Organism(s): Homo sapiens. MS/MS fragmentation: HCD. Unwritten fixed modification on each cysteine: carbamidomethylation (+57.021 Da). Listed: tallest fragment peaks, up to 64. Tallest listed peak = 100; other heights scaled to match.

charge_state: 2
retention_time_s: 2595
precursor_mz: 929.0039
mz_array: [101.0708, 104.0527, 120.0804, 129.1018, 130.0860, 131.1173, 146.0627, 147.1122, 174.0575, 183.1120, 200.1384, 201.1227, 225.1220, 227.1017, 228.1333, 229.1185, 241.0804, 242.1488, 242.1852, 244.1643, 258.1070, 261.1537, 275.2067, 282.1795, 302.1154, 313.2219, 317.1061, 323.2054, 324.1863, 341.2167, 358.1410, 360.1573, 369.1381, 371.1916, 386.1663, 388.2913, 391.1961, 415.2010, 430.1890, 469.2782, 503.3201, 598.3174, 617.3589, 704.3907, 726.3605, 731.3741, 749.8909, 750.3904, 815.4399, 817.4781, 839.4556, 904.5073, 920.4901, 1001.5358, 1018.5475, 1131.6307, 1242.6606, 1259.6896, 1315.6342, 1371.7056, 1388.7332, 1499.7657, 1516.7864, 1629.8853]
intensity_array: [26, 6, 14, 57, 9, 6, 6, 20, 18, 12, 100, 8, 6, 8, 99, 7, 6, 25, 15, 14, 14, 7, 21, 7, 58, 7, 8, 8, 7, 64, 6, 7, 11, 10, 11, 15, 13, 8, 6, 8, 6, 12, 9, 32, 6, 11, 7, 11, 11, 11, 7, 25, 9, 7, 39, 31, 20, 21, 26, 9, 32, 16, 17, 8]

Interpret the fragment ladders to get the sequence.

The precursor, m/z 929.0039 with charge state 2+, has neutral mass 1855.993 Da.

The y ladder begins at 19.018 (water plus a proton) and is read from the C-terminus:
y1 147.1122: +128.0944 = K
y2 275.2067: +128.0945 = K
y3 388.2913: +113.0846 = L/I
y4 503.3201: +115.0288 = D
y5 617.3589: +114.0388 = N
y6 704.3907: +87.0318 = S
y7 817.4781: +113.0874 = L/I
y8 904.5073: +87.0292 = S
y9 1018.5475: +114.0402 = N
y10 1131.6307: +113.0832 = L/I
y11 1259.6896: +128.0589 = Q
y12 1388.7332: +129.0436 = E
y13 1516.7864: +128.0532 = Q
y14 1629.8853: +113.0989 = L/I
The gap from the last y ion to the whole peptide (MH+) is 227.12, which corresponds to a gap (could be L/I + N, or Q + V, in either order)

The b-ion series, read from the N-terminus, with a start of 1.007 (one proton):
b2 228.1333: +227.1260 = a gap (could be A + R, or L/I + N, or Q + V, in either order)
b3 341.2167: +113.0834 = L/I
b4 469.2782: +128.0615 = Q
b5 598.3174: +129.0392 = E
b7 839.4556: +241.1382 = a gap (could be L/I + Q, in either order)

Putting the steps together: <227.1260>LQEQLNSLSNDLKK. This is not a full sequence. L = Leu or Ile.

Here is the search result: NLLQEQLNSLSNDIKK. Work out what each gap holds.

227.1260 Da is NL, whose residues add up to 227.127.
The peptide's calculated mass is 1856.000 Da.

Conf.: secure, 99%
Identified fragments: {"200.1384": "a2", "228.1333": "b2", "341.2167": "b3", "129.1018": "y1-H2O", "1018.5475": "y9", "704.3907": "y6", "1388.7332": "y12", "1131.6307": "y10", "101.0708": "imm. Q", "904.5073": "y8", "242.1488": "internal LQ", "1259.6896": "y11", "275.2067": "y2", "1242.6606": "y11-NH3", "147.1122": "y1", "1516.7864": "y13", "1499.7657": "y13-NH3", "242.1852": "internal IK", "388.2913": "y3", "258.1070": "internal QE", "183.1120": "internal SL-H2O", "598.3174": "b5", "817.4781": "y7", "815.4399": "y14²⁺", "750.3904": "y13-NH3²⁺", "386.1663": "internal QEQ", "371.1916": "internal LQE", "617.3589": "y5", "130.0860": "y1-NH3", "1371.7056": "y12-NH3", "920.4901": "precursor-NH3²⁺", "1629.8853": "y14", "323.2054": "b3-H2O", "469.2782": "b4", "317.1061": "internal SND", "201.1227": "internal SL", "229.1185": "internal DI", "324.1863": "b3-NH3", "749.8909": "y13-H2O²⁺", "313.2219": "a3", "839.4556": "b7", "430.1890": "internal LSND", "503.3201": "y4"}